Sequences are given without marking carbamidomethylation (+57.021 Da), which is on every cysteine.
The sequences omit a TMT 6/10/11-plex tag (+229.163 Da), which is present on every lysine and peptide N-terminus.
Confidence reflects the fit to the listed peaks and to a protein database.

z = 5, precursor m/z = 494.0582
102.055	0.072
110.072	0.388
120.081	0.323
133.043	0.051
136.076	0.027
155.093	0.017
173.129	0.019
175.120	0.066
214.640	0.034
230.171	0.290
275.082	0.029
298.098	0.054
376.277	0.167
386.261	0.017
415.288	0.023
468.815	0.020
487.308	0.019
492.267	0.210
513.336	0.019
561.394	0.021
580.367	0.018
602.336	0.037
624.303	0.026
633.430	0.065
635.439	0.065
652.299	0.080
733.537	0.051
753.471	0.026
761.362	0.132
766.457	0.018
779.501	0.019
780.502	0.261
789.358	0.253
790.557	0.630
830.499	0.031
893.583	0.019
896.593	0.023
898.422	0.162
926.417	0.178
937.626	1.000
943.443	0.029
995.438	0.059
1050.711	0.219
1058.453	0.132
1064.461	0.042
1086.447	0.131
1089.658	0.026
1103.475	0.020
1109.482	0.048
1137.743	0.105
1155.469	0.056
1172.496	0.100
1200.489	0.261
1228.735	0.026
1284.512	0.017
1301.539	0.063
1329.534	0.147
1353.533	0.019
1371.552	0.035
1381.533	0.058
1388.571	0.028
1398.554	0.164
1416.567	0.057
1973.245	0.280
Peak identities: 376.28 (y1); 733.54 (y2); 790.56 (y3); 937.63 (y4); 1050.71 (y5); 1137.74 (y6); 492.27 (b2); 652.30 (b3); 789.36 (b4); 926.42 (b5); 1086.45 (b6); 1200.49 (b7); 1329.53 (b8); 1416.57 (b9); 1398.55 (b9-H2O); 624.30 (a3); 761.36 (a4); 898.42 (a5); 1058.45 (a6); 1172.50 (a7); 1301.54 (a8); 1388.57 (a9); 275.08 (CN internal); 298.10 (CH internal); 415.29 (GK internal); 102.06 (imm E); 110.07 (imm H); 120.08 (imm F); 133.04 (imm C(cam)); 230.17 (intact tag)
Top candidate: FDCHHCNESLFGKK
Assignment confidence: confident, 99%
Modified residues: only the fixed ones
Chemical formula: C100[13C]12H171N26[15N]3O29S2
Monoisotopic mass: 2465.2553 Da
Intensity explained: 78%
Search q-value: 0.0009
Protein's organism: Homo sapiens
Precursor neutral mass: 2465.255 Da
Order not shown by the fragments: F1-D2

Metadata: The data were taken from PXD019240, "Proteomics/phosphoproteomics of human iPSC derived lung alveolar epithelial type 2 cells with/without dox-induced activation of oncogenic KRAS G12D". Taxonomy: Homo sapiens. The sample: strain: iPSC line with NKX2-1 GFP and SFTPC tdTomato reporters; material: iPSC-derived alveolar epithelial type 2 cells; genotype: doxycycline-inducible KRAS G12D in AAVS1; extract: whole proteome; tmt mix: doxycycline vs vehicle. Cleavage enzyme: trypsin. Acquisition was done on Q Exactive HF-X. Processing: isotope clusters collapsed and converted to charge 1; other peaks left as measured.